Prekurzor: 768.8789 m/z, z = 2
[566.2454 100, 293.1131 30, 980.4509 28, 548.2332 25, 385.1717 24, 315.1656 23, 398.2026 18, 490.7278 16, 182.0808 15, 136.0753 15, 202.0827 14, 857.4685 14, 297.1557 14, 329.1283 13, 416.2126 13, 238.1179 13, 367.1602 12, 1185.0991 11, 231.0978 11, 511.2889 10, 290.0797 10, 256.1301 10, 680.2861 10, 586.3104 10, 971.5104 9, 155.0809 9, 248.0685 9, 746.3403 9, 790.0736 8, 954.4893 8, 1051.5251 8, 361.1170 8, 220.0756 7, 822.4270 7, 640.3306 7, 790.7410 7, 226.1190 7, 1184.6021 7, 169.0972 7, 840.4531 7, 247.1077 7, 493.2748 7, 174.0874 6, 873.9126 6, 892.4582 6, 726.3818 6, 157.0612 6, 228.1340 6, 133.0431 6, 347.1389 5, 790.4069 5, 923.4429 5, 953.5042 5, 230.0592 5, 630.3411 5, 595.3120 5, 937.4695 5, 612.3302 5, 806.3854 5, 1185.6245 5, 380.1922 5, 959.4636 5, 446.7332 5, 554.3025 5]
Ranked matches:
- NSITLTNLNPGTEY | very strong, 99%
Error: -2.3 ppm
Backbone bonds with an ion: 7 of 13
Source protein: Fibronectin (Fn1, P04937)
Protein's organism: Rattus norvegicus
Measured neutral mass: 1535.743 Da
Residues whose order the peaks leave open: N1-S2, L5-T6, N7-L8, P10-E13
Ion assignments:
* 136.08 = imm. Y
* 155.08 = int PG
* 174.09 = a2
* 182.08 = y1
* 202.08 = b2
* 228.13 = int NL
* 231.10 = int TE
* 238.12 = int PGT-H2O
* 256.13 = int PGT
* 293.11 = y2-H2O
* 297.16 = b3-H2O
* 315.17 = b3
* 385.17 = int PGTE
* 398.20 = b4-H2O
* 416.21 = b4
* 511.29 = b5-H2O
* 548.23 = y5-H2O
* 566.25 = y5
* 612.33 = b6-H2O
* 630.34 = b6
* 680.29 = y6
* 726.38 = b7-H2O
* 840.45 = b8-NH3
* 857.47 = b8
* 953.50 = b9-H2O
* 954.49 = b9-NH3
* 971.51 = b9

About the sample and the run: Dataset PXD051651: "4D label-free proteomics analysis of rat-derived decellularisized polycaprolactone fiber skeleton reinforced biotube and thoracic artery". Organism: Rattus norvegicus. Decellularized scaffolds trypsin-digested; peptides separated on EASY-nLC 1000 nano-UHPLC, NSI ionization, analysed label-free (4D) on Orbitrap Exploris 480. Experimental condition: material: decellularized polycaprolactone fiber reinforced biotube. Digestion was done with trypsin. Fragmentation | HCD.